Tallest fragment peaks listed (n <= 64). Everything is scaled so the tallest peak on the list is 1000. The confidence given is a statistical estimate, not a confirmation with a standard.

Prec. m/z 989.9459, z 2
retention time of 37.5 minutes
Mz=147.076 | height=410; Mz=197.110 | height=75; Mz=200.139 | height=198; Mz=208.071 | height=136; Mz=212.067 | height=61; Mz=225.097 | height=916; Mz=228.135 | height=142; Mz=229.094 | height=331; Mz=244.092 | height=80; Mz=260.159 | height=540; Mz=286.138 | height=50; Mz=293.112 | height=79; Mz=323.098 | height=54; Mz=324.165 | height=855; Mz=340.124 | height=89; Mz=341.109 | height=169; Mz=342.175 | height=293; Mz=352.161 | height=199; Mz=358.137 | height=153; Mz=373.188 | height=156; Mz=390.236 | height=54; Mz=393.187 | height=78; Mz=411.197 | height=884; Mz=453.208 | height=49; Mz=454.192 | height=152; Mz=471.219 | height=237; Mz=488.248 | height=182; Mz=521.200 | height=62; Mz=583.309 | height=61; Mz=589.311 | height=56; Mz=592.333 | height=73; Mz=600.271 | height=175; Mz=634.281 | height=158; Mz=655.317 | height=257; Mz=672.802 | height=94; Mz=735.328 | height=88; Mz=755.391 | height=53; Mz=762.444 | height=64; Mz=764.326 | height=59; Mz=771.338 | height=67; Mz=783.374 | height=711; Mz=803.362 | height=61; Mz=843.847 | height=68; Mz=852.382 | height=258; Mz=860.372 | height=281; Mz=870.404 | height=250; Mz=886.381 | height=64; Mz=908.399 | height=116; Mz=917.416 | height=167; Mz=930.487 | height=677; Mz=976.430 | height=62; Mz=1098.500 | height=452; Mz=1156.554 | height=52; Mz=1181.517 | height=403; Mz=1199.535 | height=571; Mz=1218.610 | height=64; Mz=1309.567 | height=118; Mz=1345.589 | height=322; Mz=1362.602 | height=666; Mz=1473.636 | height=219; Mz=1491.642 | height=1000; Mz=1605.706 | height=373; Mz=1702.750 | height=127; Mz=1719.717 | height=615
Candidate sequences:
1. SHVSPFQSNNTYENNLQ (99%)
Modifications: none
Molecular formula: C84H123N25O31
Calculated mass: 1977.8817 Da
Precursor error: -2.2 ppm
Intensity explained: 74%
Bonds covered: 12 of 16
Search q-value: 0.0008
Neutral mass: 1977.877 Da
Specificity: one end was not made by the enzyme
Peak assignments: {"y_1": 147.076, "internal-NL-28": 200.139, "b_2": 225.097, "internal-NL": 228.135, "internal-NN": 229.094, "internal-EN": 244.092, "y_2": 260.159, "internal-YE": 293.112, "b_3": 324.165, "internal-ENN-18": 340.124, "internal-NNL": 342.175, "internal-ENN": 358.137, "internal-PFQ": 373.188, "b_4-18": 393.187, "b_4": 411.197, "y_4-17": 471.219, "y_4": 488.248, "internal-YENN": 521.200, "b_11^2": 600.271, "b_6": 655.317, "b_12-18^2": 672.802, "b_7": 783.374, "b_15^2": 860.372, "b_8": 870.404, "b_16-17^2": 908.399, "b_10": 1098.500, "b_11-18": 1181.517, "b_11": 1199.535, "b_12": 1362.602, "b_13-18": 1473.636, "b_13": 1491.642, "b_15": 1719.717}

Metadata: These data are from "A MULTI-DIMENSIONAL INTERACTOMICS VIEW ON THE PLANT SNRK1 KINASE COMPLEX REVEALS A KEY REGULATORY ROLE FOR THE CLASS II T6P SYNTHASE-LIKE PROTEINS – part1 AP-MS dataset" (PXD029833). Sample source (organism): Arabidopsis thaliana. Proteolysis: trypsin.